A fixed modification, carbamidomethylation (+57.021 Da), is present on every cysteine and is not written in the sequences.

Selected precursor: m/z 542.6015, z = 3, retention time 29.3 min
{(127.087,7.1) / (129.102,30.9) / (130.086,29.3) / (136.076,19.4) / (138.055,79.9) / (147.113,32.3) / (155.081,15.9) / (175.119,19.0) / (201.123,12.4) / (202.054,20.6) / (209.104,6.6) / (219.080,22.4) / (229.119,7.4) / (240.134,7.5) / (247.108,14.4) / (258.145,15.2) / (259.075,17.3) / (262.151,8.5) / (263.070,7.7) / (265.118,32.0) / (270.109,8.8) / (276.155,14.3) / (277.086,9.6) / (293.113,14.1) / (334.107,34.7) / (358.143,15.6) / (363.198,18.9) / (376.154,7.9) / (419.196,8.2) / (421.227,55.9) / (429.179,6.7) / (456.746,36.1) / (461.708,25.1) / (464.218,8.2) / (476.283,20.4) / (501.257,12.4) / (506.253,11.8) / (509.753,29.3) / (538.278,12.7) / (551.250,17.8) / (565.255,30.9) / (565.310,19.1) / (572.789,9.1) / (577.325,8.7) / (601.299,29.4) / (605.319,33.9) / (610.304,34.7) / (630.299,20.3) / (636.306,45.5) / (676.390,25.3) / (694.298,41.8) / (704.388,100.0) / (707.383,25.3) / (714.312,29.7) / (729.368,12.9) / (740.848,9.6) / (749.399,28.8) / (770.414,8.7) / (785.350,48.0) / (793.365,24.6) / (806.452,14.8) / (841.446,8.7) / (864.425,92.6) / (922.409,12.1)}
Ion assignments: {"y1 +K": 147.113, "y2 +E": 276.155, "y4 +GM": 464.218, "y5 +S": 551.250, "y6 +Y": 714.312, "y7 +A": 785.350, "y8 +H": 922.409, "y8^2": 461.708, "b3 +RWY": 506.253, "b4 +V": 605.319, "b5 +V": 704.388, "b6 +H": 841.446, "b6^2": 421.227, "b7^2 +A": 456.746, "b8^2 +Y": 538.278, "b10^2 +SG": 610.304, "y1-H2O": 129.102, "y1-NH3": 130.086, "y2-H2O": 258.145, "b9-H2O^2": 572.789, "b10-H2O^2": 601.299, "a4": 577.325, "a5": 676.390, "immonium Y": 136.076}
Putative peptide: RWYVVHAYSGMEK
Probability: 99%
Precursor error: +0.4 ppm
From protein: Transcription termination/antitermination protein NusG (nusG, Q0K601)
Location: 20-32
Neutral mass: 1624.783 Da
Likely co-fragmented peptide: AM(+15.99)DLCLTSR [z=2] - y1 175.119, b2 219.080, y2 262.151, b3 334.107, y3 363.198, y4 476.283, y6 749.399, y7 864.425

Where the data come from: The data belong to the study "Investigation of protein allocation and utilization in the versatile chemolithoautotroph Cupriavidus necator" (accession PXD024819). The sample is from Cupriavidus necator H16. Recorded for this sample: strain: H16 (DSM 428); genome: GCA_000009285.2; material: whole cells; setting: chemostat steady state; medium: minimal medium, ammonium limitation (fructose carbon source); dilution rate: 0.20 per hour. The enzyme used for digestion was trypsin. Peptides were fragmented with HCD and the spectra were recorded on Q Exactive HF.